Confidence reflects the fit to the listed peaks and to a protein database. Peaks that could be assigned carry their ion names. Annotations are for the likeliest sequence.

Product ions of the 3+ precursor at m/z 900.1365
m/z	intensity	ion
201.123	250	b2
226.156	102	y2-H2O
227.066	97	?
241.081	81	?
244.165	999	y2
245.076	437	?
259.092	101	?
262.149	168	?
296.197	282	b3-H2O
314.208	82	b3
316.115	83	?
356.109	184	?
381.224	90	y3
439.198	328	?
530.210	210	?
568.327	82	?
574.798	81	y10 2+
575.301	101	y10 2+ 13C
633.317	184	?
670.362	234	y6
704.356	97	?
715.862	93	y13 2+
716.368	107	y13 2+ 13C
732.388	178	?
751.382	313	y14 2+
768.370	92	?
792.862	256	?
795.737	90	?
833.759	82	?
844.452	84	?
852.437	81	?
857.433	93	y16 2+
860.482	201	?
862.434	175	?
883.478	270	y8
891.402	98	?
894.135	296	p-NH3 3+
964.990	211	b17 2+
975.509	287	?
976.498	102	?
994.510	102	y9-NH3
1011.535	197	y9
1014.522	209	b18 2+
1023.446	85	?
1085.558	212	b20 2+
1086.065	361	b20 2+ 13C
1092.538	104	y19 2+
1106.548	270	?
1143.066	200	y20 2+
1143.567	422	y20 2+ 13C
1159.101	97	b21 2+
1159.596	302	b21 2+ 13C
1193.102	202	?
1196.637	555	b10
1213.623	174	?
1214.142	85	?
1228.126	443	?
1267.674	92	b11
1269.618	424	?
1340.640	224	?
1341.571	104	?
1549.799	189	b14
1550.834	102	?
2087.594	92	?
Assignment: ISLVTWQRPDAPANHQNVAAFHPK at M+1
Estimated confidence: high
Mods: none; Formula: C122H185N37O33; Monoisotopic mass: 2696.3936 Da; Bonds covered: 15 of 23; Organism: Homo sapiens; Measured neutral mass: 2697.388 Da (M+1 peak); Order not fixed by the main ion series: I1-S2, W6-R8, P9-D10, P12-N14, P23-K24

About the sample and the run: Sample: Homo sapiens. Recorded for this sample: run type: fraction series; strain: Hep3B; material: cells; health: hepatocellular carcinoma; method: Q Exactive, data-dependent LC-MS/MS; fraction: fraction 17. Fragmentation used: HCD.